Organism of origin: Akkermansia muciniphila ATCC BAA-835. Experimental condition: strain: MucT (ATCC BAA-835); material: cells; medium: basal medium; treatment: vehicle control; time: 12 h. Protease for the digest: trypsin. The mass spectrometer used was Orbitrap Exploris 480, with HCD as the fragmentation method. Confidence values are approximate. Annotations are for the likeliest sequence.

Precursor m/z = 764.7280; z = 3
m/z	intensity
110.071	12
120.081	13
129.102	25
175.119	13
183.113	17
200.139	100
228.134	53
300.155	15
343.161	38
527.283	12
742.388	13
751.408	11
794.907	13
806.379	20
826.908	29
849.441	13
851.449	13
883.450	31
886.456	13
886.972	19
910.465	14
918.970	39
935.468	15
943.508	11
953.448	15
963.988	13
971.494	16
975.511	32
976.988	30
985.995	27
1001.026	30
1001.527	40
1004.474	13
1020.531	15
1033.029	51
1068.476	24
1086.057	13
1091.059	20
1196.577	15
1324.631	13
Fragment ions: [(175.119, "y1"), (806.379, "y7"), (953.448, "y8"), (1068.476, "y9"), (1196.577, "y10"), (1324.631, "y11"), (826.908, "y14(2+)"), (883.450, "y15(2+)"), (918.970, "y16(2+)"), (975.511, "y17(2+)"), (1033.029, "y18(2+)"), (228.134, "b2"), (343.161, "b3"), (527.283, "b5"), (742.388, "y7-CH4SO"), (1004.474, "y9-CH4SO"), (794.907, "y14-CH4SO(2+)"), (851.449, "y15-CH4SO(2+)"), (886.972, "y16-CH4SO(2+)"), (943.508, "y17-CH4SO(2+)"), (1001.026, "y18-CH4SO(2+)"), (200.139, "a2"), (300.155, "int DLA"), (120.081, "imm F"), (1001.527, "y18-CH4SO(2+) iso1")]
Candidate: NLDLALSQIQKDFGENAIM[Oxidation]R [confident, 99%]
Elemental formula: C98H162N28O33S | Cleavages seen: 11 of 19 | Species: Akkermansia muciniphila | Precursor neutral mass: 2291.162 Da | Order taken from the database: N1-L2, S7-I9, G14-M19